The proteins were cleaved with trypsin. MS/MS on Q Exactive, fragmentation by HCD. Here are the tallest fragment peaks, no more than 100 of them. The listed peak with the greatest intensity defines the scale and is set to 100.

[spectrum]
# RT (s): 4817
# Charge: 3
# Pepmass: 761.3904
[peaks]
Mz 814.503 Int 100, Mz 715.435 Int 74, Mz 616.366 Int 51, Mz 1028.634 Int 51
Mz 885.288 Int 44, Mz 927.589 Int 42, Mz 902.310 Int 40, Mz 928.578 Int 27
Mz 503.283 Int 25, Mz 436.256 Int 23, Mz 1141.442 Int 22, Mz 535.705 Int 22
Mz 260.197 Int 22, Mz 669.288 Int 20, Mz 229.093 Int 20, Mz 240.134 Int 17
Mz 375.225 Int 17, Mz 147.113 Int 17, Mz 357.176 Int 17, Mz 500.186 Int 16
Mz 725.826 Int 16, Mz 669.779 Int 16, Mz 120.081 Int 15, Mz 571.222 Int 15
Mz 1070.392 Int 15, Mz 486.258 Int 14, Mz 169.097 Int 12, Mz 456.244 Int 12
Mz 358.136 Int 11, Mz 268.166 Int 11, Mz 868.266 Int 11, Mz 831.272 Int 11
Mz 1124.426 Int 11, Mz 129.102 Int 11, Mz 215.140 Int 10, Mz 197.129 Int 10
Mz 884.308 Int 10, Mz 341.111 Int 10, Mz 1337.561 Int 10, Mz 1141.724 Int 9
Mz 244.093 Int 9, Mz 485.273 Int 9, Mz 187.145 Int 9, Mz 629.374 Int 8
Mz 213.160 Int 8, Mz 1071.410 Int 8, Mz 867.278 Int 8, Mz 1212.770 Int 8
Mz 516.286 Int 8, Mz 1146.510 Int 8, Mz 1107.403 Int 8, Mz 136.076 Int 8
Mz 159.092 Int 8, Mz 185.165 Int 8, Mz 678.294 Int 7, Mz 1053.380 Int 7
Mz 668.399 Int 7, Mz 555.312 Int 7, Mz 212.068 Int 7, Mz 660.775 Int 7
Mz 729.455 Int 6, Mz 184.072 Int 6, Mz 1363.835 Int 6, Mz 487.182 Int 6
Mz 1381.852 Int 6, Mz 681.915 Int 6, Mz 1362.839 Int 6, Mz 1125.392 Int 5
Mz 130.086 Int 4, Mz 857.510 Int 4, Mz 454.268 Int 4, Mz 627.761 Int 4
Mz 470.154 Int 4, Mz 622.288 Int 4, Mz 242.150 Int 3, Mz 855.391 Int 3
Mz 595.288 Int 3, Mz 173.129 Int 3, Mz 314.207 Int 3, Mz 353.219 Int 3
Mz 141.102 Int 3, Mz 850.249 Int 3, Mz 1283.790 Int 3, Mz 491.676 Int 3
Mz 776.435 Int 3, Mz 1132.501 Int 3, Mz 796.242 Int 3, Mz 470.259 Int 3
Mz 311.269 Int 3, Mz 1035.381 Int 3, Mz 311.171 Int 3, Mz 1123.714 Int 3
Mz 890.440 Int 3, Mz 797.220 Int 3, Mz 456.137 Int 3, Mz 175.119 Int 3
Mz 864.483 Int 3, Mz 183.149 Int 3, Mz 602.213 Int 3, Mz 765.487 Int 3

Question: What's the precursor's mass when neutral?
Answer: The calculation (m/z − 1.00728) × 3 returns 2281.149 Da.

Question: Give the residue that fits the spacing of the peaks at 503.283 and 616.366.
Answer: The difference is 113.083, which corresponds to leucine or isoleucine (L/I), residue mass 113.084.

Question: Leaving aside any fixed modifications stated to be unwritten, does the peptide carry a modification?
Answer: None to report.

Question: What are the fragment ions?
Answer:
- 147.113: y1 +K
- 260.197: y2 +I
- 375.225: y3 +D
- 503.283: y4 +Q
- 616.366: y5 +L
- 715.435: y6 +V
- 814.503: y7 +V
- 927.589: y8 +L
- 1028.634: y9 +T
- 1141.724: y10 +L
- 1283.790: y12 +AA
- 229.093: b2 +NN
- 358.136: b3 +E
- 487.182: b4 +E
- 831.272: b7 +NDD
- 902.310: b8 +A
- 1070.392: b10 +PA
- 1141.442: b11 +A
- 129.102: y1-18
- 130.086: y1-17
- 485.273: y4-18
- 486.258: y4-17
- 1123.714: y10-18
- 1362.839: y13-18
- 681.915: y13-18(2+)
- 212.068: b2-17
- 341.111: b3-17
- 470.154: b4-17
- 884.308: b8-18
- 885.288: b8-17
- 1053.380: b10-17
- 1337.561: b13-18
- 141.102: AP-28 internal
- 169.097: AP internal
- 185.165: LV-28 internal
- 187.145: LT-28 internal
- 197.129: LT-18 internal
- 213.160: LV internal
- 215.140: LT internal
- 240.134: APA internal
- 242.150: LQ internal
- 244.093: NE internal
- 311.171: APAA internal
- 314.207: TLV internal
- 353.219: PAAL internal
- 357.176: LQD internal
- 454.268: PAALT internal
- 456.244: VLQD internal
- 470.259: LQDI internal
- 1363.835: y13-18 13C

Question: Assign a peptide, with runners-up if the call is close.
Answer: NNEENDDAPAALTLVVLQDIK (confidence 99%)

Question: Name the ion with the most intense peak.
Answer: The annotation at m/z 814.503 is y7, which stands for the last 7 residues (VVLQDIK), charge 1+.

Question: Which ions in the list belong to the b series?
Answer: b2, b3, b4, b7, b8, b10 and b11.

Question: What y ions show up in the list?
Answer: y1, y2, y3, y4, y5, y6, y7, y8, y9, y10 and y12.